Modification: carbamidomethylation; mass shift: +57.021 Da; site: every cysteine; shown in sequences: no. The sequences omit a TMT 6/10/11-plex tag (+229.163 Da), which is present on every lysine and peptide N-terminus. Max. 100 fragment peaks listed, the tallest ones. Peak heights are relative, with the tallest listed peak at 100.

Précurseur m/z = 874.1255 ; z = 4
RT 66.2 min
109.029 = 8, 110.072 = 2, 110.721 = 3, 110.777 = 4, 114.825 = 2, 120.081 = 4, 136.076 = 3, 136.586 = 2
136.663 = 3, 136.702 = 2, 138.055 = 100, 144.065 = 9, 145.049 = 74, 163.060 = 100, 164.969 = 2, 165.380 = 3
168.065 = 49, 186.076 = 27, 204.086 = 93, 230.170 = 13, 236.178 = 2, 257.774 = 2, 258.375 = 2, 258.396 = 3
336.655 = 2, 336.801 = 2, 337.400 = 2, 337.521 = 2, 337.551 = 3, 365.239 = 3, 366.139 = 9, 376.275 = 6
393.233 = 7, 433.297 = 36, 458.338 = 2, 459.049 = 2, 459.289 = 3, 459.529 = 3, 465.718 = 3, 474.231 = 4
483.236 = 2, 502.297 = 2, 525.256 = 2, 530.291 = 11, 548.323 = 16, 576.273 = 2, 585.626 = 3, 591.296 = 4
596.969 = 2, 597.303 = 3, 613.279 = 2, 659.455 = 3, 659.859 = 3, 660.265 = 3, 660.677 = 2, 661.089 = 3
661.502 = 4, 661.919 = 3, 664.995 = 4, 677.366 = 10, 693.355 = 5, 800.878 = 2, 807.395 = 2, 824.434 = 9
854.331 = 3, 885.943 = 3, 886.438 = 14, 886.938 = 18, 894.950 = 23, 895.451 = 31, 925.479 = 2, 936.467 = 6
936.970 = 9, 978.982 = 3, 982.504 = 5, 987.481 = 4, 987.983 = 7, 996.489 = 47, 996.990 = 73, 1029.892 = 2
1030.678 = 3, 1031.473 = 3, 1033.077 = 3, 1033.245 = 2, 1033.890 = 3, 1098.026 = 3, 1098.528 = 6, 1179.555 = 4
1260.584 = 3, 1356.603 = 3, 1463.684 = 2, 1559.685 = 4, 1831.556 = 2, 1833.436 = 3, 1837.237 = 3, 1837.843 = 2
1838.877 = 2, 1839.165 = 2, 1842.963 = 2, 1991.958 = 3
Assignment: YHYN(+1702.58)GTFEDGK picked at isotope +2 - 0.90
Modified residues: an N-glycan of composition HexNAc2Hex8 on N4
Calculated monoisotopic mass: 3490.4698 Da
Matched intensity: 61%
Residues the ladder does not order: none
Assigned peaks:
* 110.072 = H immonium
* 120.081 = F immonium
* 136.076 = Y immonium
* 138.055 = ox HexNAc fragment
* 144.065 = ox HexNAc fragment
* 168.065 = ox HexNAc-2H2O
* 186.076 = ox HexNAc-H2O
* 204.086 = ox HexNAc
* 230.170 = cleaved tag
* 365.239 = a1
* 366.139 = ox HexHexNAc
* 376.275 = y1
* 393.233 = b1
* 433.297 = y2
* 474.231 = b6-18^2+
* 483.236 = b6^2+
* 502.297 = a2
* 530.291 = b2
* 548.323 = y3
* 596.969 = Y0^3+
* 597.303 = Y0^3+ M+1
* 677.366 = y4
* 693.355 = b3
* 807.395 = b4
* 824.434 = y5
* 894.950 = Y0^2+
* 895.451 = Y0^2+ M+1
* 925.479 = y6
* 982.504 = y7
* 996.489 = Y1^2+
* 996.990 = Y1^2+ M+1
* 1098.026 = Y2^2+
* 1098.528 = Y2^2+ M+1
* 1356.603 = b9
* 1991.958 = Y1

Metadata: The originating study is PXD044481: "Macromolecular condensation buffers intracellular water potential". The sample was prepared from Mus musculus. Proteolysis: trypsin. Instrument: Q Exactive, HCD.